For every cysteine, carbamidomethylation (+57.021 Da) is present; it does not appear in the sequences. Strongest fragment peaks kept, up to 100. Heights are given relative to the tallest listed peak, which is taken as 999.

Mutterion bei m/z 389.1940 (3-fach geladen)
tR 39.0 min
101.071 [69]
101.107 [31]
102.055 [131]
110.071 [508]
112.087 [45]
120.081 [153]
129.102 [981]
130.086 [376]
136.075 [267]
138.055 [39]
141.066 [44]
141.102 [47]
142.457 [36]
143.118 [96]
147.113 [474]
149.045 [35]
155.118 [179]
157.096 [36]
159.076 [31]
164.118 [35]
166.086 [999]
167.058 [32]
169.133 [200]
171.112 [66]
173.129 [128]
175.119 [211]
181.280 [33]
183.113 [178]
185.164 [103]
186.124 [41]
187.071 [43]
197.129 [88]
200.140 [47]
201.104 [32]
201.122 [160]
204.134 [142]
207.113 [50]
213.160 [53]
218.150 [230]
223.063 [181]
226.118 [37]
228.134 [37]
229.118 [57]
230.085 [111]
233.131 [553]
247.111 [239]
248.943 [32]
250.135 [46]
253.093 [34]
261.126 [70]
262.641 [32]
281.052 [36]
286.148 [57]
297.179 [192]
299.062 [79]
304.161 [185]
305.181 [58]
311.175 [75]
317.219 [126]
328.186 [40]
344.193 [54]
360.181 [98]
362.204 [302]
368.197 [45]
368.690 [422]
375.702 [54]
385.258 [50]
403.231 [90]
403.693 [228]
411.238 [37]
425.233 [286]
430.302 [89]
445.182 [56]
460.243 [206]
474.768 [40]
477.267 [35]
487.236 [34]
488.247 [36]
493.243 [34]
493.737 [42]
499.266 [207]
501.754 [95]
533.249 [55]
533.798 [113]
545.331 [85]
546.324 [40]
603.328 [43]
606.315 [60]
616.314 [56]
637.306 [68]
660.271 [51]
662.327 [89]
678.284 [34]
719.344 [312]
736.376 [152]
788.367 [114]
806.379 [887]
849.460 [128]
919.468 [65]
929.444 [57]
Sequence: VM(ox)ISGYHGTGK
Match confidence: almost certain
Modifications: oxidation on M2 | Calculated monoisotopic mass: 1164.5597 Da | Mass error: +0.4 ppm | Residues whose order the peaks leave open: V1-M2
Peaks accounted for: y1+ 147.113, y2+ 204.134, y3+ 305.181, y4+ 362.204, y5+ 499.266, y5++ 250.135, y6+ 662.327, y7+ 719.344, y7++ 360.181, y8+ 806.379, y8++ 403.693, y9+ 919.468, b2+ 247.111, y1-H2O+ 129.102, y1-NH3+ 130.086, y2-H2O+ 186.124, y4-H2O+ 344.193, y8-H2O+ 788.367, b2-CH4SO+ 183.113, internal SGYH 445.182, K immonium 101.107, H immonium 110.071, Y immonium 136.075
Probable co-eluting peptide: VLRDHDLVAK, 3+, precursor 389.23. Ions: b2+ 213.160, y2+ 218.150, y3+ 317.219, y4+ 430.302, y5+ 545.331, b6+ 736.376, b7+ 849.460

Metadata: Protein cleavage by trypsin. Instrument and fragmentation method: Orbitrap Exploris 480, HCD.